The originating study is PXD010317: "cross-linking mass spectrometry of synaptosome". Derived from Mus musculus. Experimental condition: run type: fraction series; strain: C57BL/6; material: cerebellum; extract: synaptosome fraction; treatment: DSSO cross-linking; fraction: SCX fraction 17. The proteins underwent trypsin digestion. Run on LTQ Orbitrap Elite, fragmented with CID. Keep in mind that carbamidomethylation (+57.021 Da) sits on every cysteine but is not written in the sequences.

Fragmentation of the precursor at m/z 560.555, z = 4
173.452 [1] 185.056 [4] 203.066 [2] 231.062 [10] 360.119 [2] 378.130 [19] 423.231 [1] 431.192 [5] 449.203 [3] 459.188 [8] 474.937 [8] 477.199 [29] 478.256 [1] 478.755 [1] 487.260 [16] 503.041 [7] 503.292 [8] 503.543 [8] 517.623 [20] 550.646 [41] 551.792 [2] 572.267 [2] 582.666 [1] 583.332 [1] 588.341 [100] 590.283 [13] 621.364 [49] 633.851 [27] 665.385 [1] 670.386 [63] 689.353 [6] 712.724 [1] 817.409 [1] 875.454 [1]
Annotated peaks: 423.231 -> y7^2+, 633.851 -> y12^2+, 474.937 -> y13^3+ +R, 517.623 -> y14^3+ +Q, 550.646 -> y15^3+ +V, 588.341 -> y16^3+ +L, 621.364 -> y17^3+ +V, 670.386 -> y18^3+ +F, 503.041 -> y18^4+, 231.062 -> b2 +DD, 378.130 -> b3 +F, 477.199 -> b4 +V, 590.283 -> b5 +L, 689.353 -> b6 +V, 817.409 -> b7 +Q, 487.260 -> b8^2+ +R, 360.119 -> b3-18, 459.188 -> b4-18, 572.267 -> b5-18, 478.256 -> b8-18^2+, 203.066 -> a2, 449.203 -> a4, 478.755 -> b8-18^2+ isotope, 503.292 -> y18^4+ isotope, 503.543 -> y18^4+ 2nd isotope
First choice: DDFVLVQRPGPGLSQEAVRR (0.90)
Mods: none; Molecular formula: C97H159N31O30; Calculated monoisotopic mass: 2238.1869 Da; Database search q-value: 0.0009; Source protein: Coiled-coil and C2 domain-containing protein 1A (Cc2d1a, Q8K1A6)